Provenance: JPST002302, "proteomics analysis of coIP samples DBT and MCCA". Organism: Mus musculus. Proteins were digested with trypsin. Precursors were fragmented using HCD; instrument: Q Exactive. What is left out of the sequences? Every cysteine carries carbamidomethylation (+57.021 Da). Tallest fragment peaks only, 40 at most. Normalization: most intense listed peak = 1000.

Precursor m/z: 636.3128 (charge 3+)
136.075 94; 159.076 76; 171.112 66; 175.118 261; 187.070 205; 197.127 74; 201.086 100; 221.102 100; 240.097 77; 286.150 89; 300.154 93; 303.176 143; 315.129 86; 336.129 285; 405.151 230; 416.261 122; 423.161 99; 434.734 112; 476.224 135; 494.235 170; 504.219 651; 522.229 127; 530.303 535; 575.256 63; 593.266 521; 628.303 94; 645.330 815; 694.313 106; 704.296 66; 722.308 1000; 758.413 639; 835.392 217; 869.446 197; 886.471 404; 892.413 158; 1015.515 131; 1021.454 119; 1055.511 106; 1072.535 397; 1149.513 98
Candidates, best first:
- (+26.02)-HADSAAELAEQIDNLQR 0.55
Observed mass: 1905.917 Da
Assignments:
internal SA	159.076
y1	175.118
internal AD	187.070
internal AE	201.086
y2-NH3	286.150
y2	303.176
y3	416.261
y7-H2O^2+	434.734
y4	530.303
b11^2+	575.256
y5-NH3	628.303
y5	645.330
y6	758.413
y7-NH3	869.446
y7	886.471
b9	892.413
y8	1015.515
b10	1021.454
b11	1149.513